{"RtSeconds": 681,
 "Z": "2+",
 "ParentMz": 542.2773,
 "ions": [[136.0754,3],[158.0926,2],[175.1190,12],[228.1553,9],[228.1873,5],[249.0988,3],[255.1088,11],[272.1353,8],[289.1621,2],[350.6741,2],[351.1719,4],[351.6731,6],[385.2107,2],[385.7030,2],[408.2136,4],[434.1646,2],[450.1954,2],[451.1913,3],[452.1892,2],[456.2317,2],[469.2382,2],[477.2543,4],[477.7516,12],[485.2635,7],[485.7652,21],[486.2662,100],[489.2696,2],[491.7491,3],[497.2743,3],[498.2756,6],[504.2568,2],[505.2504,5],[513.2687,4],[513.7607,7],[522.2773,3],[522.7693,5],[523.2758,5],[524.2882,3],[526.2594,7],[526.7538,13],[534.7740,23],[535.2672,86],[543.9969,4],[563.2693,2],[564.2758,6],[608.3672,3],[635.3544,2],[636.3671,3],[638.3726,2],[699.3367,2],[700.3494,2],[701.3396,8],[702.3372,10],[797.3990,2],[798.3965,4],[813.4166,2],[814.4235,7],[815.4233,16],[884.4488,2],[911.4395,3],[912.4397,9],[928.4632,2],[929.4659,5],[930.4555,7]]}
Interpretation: DRLHLC(cam)NR
Confidence: 0.90
Modifications: carbamidomethylation on C6; Chemical formula: C43H74N18O13S; Monoisotopic mass: 1082.5403 Da; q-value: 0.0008; Protein match: Kazal-like domain-containing protein (LOC102149479, A0A9L0S0X5); Species: Equus caballus; Observed mass: 1082.540 Da
Peaks accounted for: 158.0926 = y1-NH3, 175.1190 = y1, 255.1088 = b2-NH3, 272.1353 = b2, 289.1621 = y2, 505.2504 = b4-NH3, 522.2773 = b4, 699.3367 = y5

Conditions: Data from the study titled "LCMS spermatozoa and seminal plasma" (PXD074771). The sample material stems from Equus caballus. Sample details: material: seminal plasma. Digestion: trypsin. Acquisition details: instrument Q Exactive HF, fragmentation HCD.